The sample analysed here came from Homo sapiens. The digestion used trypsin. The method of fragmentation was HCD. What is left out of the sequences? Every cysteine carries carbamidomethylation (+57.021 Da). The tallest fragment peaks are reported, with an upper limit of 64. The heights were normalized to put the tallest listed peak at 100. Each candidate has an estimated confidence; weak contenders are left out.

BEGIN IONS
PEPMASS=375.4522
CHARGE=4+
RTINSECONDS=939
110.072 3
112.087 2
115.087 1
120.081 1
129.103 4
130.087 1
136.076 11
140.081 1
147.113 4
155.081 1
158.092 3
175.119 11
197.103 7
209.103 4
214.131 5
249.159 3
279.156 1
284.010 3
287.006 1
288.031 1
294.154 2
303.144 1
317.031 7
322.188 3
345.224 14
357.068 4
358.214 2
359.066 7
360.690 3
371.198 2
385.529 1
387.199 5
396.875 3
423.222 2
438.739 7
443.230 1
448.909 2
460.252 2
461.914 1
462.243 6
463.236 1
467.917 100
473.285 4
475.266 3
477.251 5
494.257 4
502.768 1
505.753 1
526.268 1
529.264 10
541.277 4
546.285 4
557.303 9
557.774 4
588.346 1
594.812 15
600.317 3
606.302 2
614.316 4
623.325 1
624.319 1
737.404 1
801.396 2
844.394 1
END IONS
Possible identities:
#1 PGRPSQYRPDGLR [0.99]
Molecular formula: C64H103N23O19; Matched intensity: 64%; Source protein: Ligand-dependent corepressor (LCOR, Q96JN0)
Labelled peaks: 112.087 is imm(R-17); 136.076 is imm(Y); 155.081 is b2; 158.092 is y1-17; 175.119 is y1; 214.131 is GR internal; 279.156 is y5^2+; 294.154 is b3-17; 345.224 is y3; 371.198 is precursor-17^4+; 385.529 is b10^3+; 396.875 is y10^3+; 438.739 is y7^2+; 443.230 is y4-17; 448.909 is y11^3+; 460.252 is y4; 463.236 is b8-17^2+; 467.917 is y12^3+; 477.251 is b5-18; 494.257 is y8-17^2+; 502.768 is y8^2+; 546.285 is y9^2+; 557.303 is y5; 594.812 is y10^2+; 606.302 is b11^2+; 623.325 is b6